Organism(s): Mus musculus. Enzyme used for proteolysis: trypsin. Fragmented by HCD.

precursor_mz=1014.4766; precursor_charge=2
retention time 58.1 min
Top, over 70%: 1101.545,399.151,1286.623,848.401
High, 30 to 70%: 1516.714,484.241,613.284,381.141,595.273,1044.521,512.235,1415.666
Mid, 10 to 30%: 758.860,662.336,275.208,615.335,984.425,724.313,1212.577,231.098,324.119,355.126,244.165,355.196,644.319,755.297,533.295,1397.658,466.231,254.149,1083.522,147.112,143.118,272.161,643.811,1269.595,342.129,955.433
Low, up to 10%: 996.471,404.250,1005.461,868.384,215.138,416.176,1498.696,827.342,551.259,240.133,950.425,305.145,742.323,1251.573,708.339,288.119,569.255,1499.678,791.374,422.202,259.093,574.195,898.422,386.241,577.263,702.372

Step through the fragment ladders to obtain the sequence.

For the precursor at m/z 1014.4766 in charge state 2+, the neutral mass is 2026.939 Da.

y series | from C-terminus | start H2O + H+ (19.018):
y1 147.112: +128.094 = K
y2 275.208: +128.096 = K
y3 404.250: +129.042 = E
y4 533.295: +129.045 = E
y5 662.336: +129.041 = E
y6 791.374: +129.038 = E
y7 848.401: +57.027 = G
y9 1044.521: +196.120 = a gap that fits P + V (order open)
y10 1101.545: +57.024 = G
y12 1286.623: +185.078 = a gap that fits A + N, or G + Q (order open)
y13 1415.666: +129.043 = E
y14 1516.714: +101.048 = T
Subtracting the last y ion from MH+: 511.23 = an open gap

b-ion series, N-terminus onward, starting at 1.007 (a proton):
b 342.129: +341.122 = an open gap
b 399.151: +57.022 = G
b 512.235: +113.084 = L/I
b 613.284: +101.049 = T
b 742.323: +129.039 = E
b 984.425: +242.102 = a gap that fits N + Q (order open)

Combined: <341.122>GLTE<185.078>G<196.120>GEEEEKK. These steps give only the mass of each gap. Leu and Ile weigh the same, so both are written L.

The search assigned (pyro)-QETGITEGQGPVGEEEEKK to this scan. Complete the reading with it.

- (pyro)-QET: calculated 341.122, observed 341.122
- GQ: calculated 185.080, observed 185.078
- PV: calculated 196.121, observed 196.120
Whole peptide: calculated 2026.933 Da, measured 2026.939.

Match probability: 99%
Peak identities: y1 147.112, int. IT 215.138, int. ET 231.098, int. GPV 254.149, int. EE 259.093, int. TGI 272.161, y2 275.208, int. ETG 288.119, b3-H2O 324.119, b3 342.129, b4-H2O 381.141, y3-H2O 386.241, b4 399.151, y3 404.250, int. TEGQ 416.176, a5 484.241, b5 512.235, y4 533.295, b6-H2O 595.273, b6 613.284, y12 2+ 643.811, y5-H2O 644.319, y5 662.336, y13 2+ 708.339, b7-H2O 724.313, b7 742.323, y14 2+ 758.860, y6 791.374, y7 848.401, b10 984.425, parent-H2O 2+ 1005.461, y9 1044.521, y10-H2O 1083.522, y10 1101.545, y11-NH3 1212.577, y12-NH3 1269.595, y12 1286.623, y13-H2O 1397.658, y13 1415.666, y14-H2O 1498.696, y14-NH3 1499.678, y14 1516.714